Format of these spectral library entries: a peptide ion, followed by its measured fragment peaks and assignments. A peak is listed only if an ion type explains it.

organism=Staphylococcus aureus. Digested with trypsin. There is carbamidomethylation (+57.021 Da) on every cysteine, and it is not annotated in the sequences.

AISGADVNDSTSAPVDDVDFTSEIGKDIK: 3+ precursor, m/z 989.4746
216.099  115 internal SGA
230.077  81 internal ND
244.092  85 internal GAD
260.197  302 y2
272.161  127 b3
312.157  79 internal PVD
329.146  108 internal DVN
331.125  513 internal SGAD
372.224  114 a5
375.223  117 y3
400.219  89 b5
427.181  146 internal PVDD
497.234  85 b6-H2O
515.249  174 b6
560.339  266 y5
569.306  102 y10^2
614.314  138 b7
641.276  237 internal PVDDVD
673.424  212 y6
802.467  95 y7
880.440  80 y16-H2O^2
889.449  671 y16^2
924.965  86 y17^2
925.468  154 y17^2 13C
968.481  218 y18^2
1019.007  130 y19^2
1062.517  208 y20^2
1120.023  99 y21^2
1137.622  305 y10
1168.538  90 y22-NH3^2
1177.057  364 y22^2
1226.595  113 y23^2
1252.647  417 y11
1284.109  128 y24^2
1284.603  261 y24^2 13C
1348.145  83 y26^2
1351.698  164 y12
1391.653  162 y27^2
1392.150  345 y27^2 13C
1466.743  201 y13
1581.775  232 y14
1680.825  79 y15
1759.844  77 y16-H2O
1777.886  999 y16
1848.946  103 y17
1935.929  84 y18
Confidence in the match: 99%